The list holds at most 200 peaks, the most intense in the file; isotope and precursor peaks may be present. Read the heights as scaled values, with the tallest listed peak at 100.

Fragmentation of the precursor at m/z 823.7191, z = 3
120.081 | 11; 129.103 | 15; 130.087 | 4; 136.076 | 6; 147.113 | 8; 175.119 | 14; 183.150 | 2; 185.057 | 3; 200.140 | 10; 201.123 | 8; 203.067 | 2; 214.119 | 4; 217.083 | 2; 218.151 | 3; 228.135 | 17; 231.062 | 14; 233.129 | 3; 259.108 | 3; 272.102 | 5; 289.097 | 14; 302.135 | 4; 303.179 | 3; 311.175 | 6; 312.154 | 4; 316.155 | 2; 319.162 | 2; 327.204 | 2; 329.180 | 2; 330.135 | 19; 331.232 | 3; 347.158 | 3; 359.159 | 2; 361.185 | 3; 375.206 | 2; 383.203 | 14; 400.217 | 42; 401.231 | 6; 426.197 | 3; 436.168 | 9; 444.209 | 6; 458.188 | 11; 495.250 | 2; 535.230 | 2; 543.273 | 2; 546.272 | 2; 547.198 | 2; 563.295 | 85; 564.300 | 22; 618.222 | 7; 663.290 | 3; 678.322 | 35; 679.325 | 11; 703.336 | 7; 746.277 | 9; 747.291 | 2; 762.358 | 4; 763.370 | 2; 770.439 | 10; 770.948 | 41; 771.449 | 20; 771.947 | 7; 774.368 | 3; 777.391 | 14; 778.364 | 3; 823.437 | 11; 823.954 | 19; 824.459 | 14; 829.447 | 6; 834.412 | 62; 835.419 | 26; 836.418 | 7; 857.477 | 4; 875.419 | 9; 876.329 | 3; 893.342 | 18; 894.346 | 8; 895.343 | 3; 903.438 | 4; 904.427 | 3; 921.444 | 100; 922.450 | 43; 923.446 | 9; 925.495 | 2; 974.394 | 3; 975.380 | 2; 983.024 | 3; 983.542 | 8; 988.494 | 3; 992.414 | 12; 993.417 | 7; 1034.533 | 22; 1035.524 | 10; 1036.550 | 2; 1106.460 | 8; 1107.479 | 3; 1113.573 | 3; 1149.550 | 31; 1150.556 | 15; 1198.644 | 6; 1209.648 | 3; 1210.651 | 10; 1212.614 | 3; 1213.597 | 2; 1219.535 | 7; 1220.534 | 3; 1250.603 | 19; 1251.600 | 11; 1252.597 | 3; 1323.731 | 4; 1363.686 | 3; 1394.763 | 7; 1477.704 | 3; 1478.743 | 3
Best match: DDVQC[Carbamidomethyl]QFVNLTDISGVDYPQR
Est. probability: 0.99
Modified residues: carbamidomethylation on C5
Share of listed intensity explained: 69%
Cleavages seen: 18 of 20
Species: Brucella abortus
Order not fixed by the main ion series: Y18-P19
Peak assignments:
- imm F, 120.08
- imm Y, 136.08
- y(1), 175.12
- int(VQ-CO), 200.14
- int(IS), 201.12
- a(2), 203.07
- int(VN), 214.12
- int(TD), 217.08
- int(VQ), 228.14
- b(2), 231.06
- int(QC[Carbamidomethyl]), 289.10
- a(3), 302.14
- y(2), 303.18
- int(VNL), 327.20
- int(NLT), 329.18
- b(3), 330.14
- int(SGVD), 359.16
- int(FVN), 361.19
- int(QFV), 375.21
- y(3)-NH3, 383.20
- int(C[Carbamidomethyl]QF), 436.17
- int(NLTD), 444.21
- b(4), 458.19
- y(4)-NH3, 546.27
- y(4), 563.30
- y(4) isotope, 564.30
- b(5), 618.22
- y(5), 678.32
- y(5) isotope, 679.33
- b(6), 746.28
- y(6), 777.39
- y(7), 834.41
- y(7) isotope, 835.42
- y(7) 2nd isotope, 836.42
- b(7)-NH3, 876.33
- b(7), 893.34
- b(7) isotope, 894.35
- b(7) 2nd isotope, 895.34
- y(8)-H2O, 903.44
- y(8)-NH3, 904.43
- y(8), 921.44
- y(8) isotope, 922.45
- y(8) 2nd isotope, 923.45
- b(8)-H2O, 974.39
- b(8)-NH3, 975.38
- b(8), 992.41
- b(8) isotope, 993.42
- y(9), 1034.53
- b(9), 1106.46
- y(10), 1149.55
- y(10) isotope, 1150.56
- b(10), 1219.54
- b(10) isotope, 1220.53
- y(11), 1250.60
- y(11) isotope, 1251.60
- y(11) 2nd isotope, 1252.60
- y(12), 1363.69

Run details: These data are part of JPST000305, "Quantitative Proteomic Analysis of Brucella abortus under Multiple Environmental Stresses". Sample species: Brucella abortus. The proteins were cleaved with trypsin. The peptides were measured on Q Exactive.